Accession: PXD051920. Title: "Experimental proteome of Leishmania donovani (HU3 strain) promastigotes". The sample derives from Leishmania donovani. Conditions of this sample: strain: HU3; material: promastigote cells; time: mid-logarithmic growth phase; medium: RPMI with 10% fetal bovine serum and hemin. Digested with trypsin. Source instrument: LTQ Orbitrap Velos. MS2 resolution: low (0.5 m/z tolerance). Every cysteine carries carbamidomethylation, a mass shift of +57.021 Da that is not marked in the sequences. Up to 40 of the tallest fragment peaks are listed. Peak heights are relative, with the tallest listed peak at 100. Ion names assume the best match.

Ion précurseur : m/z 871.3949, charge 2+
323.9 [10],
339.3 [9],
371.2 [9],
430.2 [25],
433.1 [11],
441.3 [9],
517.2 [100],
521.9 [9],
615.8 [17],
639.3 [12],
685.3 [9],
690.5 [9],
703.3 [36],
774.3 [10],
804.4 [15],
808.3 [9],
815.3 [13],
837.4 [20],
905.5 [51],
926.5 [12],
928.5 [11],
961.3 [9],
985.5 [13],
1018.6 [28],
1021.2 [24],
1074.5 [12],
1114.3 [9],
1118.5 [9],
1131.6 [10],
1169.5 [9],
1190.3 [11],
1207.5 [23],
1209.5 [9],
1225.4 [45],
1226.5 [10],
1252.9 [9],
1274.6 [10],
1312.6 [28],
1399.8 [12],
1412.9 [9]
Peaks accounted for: y5 at 517.2, y8 at 905.5, b10 at 1225.4, y6 at 703.3, y9 at 1018.6, b11 at 1312.6, y4 at 430.2, b10-H2O at 1207.5, b7 at 837.4, y7 at 804.4, b10+i at 1226.5, y6-H2O at 685.3
Top candidate: NEYDSDITTWSPTGR
Probability correct: 99%
Modified residues: none
Formula: C74H108N20O29
Intensity explained: 56%
Cleavages seen: 6 of 14
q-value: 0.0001